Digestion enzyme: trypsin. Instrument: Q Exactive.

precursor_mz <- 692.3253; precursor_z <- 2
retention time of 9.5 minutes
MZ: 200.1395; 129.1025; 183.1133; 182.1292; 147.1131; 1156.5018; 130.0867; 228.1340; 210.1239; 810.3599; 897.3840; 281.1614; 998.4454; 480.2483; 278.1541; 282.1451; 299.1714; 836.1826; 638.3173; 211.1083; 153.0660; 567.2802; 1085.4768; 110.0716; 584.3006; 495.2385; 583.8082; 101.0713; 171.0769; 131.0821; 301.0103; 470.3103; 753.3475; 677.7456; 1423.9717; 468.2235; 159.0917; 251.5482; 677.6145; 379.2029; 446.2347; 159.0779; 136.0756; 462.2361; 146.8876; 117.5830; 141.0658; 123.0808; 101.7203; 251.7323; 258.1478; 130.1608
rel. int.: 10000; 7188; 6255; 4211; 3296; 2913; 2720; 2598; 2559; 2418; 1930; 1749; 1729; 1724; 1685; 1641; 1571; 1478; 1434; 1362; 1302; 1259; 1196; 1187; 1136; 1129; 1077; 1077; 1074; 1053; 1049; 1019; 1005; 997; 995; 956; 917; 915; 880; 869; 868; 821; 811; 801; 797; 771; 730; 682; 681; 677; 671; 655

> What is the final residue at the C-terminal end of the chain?
K, lysine.

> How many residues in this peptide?
14 residues.

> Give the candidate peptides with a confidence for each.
{"QVASTSGDASTTMK": 0.99}

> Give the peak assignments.
a2 (200.14), y1-H2O (129.10), y1 (147.11), y12 (1156.50), y1-NH3 (130.09), b2 (228.13), b2-H2O (210.12), y8 (810.36), b3-H2O (281.16), y10 (998.45), y4 (480.25), y2 (278.15), b3-NH3 (282.15), b3 (299.17), y6 (638.32), b2-NH3 (211.11), y5 (567.28), y11 (1085.48), a1 (101.07), internal-AS-CO (131.08), y7 (753.35), y3 (379.20), internal-AS (159.08), y4-H2O (462.24), internal-AS-H2O (141.07)

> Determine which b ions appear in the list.
b2 and b3.

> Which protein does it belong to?
Peptidoglycan-associated lipoprotein (pal, A0A0K2GHI1), residues 29 to 42.